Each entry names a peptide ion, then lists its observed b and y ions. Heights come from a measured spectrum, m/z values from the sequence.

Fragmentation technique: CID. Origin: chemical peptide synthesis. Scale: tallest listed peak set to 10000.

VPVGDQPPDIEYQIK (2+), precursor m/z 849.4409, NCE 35
  260.1969 = 80 (y2)
  296.1969 = 164 (b3)
  353.2183 = 112 (b4)
  388.2554 = 159 (y3)
  468.2453 = 1057 (b5)
  503.2662 = 35 (y8^2)
  551.3188 = 1251 (y4)
  551.7926 = 1251 (y9^2)
  596.3038 = 2561 (b6)
  673.3353 = 5 (y11^2)
  680.3614 = 641 (y5)
  693.3566 = 212 (b7)
  751.3803 = 227 (y13^2)
  793.4454 = 1498 (y6)
  799.9067 = 2961 (y14^2)
  905.4363 = 1194 (b9)
  908.4724 = 272 (y7)
  1005.5251 = 997 (y8)
  1018.5204 = 505 (b10)
  1102.5779 = 10000 (y9)
  1147.5630 = 1345 (b11)
  1230.6365 = 952 (y10)
  1310.6263 = 225 (b12)
  1345.6635 = 434 (y11)
  1402.6849 = 1631 (y12)
  1438.6849 = 530 (b13)
  1501.7533 = 556 (y13)
  1551.7689 = 387 (b14)
  1598.8060 = 40 (y14)

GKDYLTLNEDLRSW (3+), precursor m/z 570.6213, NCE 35
  186.1237 = 517 (b2)
  205.0972 = 1249 (y1)
  281.1608 = 209 (y4^2)
  289.1526 = 33 (b5^2)
  292.1292 = 3269 (y2)
  301.1506 = 487 (b3)
  338.6743 = 534 (y5^2)
  339.6765 = 396 (b6^2)
  396.2185 = 2003 (b7^2)
  403.1956 = 917 (y6^2)
  448.2303 = 5454 (y3)
  453.2400 = 1534 (b8^2)
  460.2170 = 5781 (y7^2)
  464.2140 = 1516 (b4)
  516.7591 = 4392 (y8^2)
  517.7613 = 5845 (b9^2)
  561.3143 = 5527 (y4)
  575.2748 = 184 (b10^2)
  577.2980 = 2336 (b5)
  623.8250 = 1935 (y10^2)
  631.8168 = 1432 (b11^2)
  676.3413 = 8428 (y5)
  678.3457 = 4102 (b6)
  705.3566 = 911 (y11^2)
  709.8674 = 10000 (b12^2)
  753.3834 = 4302 (b13^2)
  762.8701 = 1366 (y12^2)
  791.4298 = 4878 (b7)
  805.3839 = 4016 (y6)
  826.9175 = 169 (y13^2)
  905.4727 = 869 (b8)
  919.4268 = 4089 (y7)
  1032.5109 = 222 (y8)
  1034.5153 = 288 (b9)
  1133.5586 = 156 (y9)
  1149.5422 = 180 (b10)
  1246.6426 = 12 (y10)
  1262.6263 = 11 (b11)

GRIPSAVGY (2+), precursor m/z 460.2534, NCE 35
  182.0812 = 2393 (y1)
  214.1299 = 81 (b2)
  239.1026 = 6235 (y2)
  256.1530 = 1 (b5^2)
  291.6715 = 17 (b6^2)
  327.2139 = 881 (b3)
  338.1711 = 1108 (y3)
  341.2057 = 656 (b7^2)
  369.7165 = 1844 (b8^2)
  409.2082 = 121 (y4)
  424.2667 = 53 (b4)
  431.7427 = 4 (y8^2)
  496.2402 = 45 (y5)
  511.2987 = 184 (b5)
  582.3358 = 1694 (b6)
  593.2930 = 716 (y6)
  681.4042 = 10000 (b7)
  706.3770 = 159 (y7)
  738.4257 = 3560 (b8)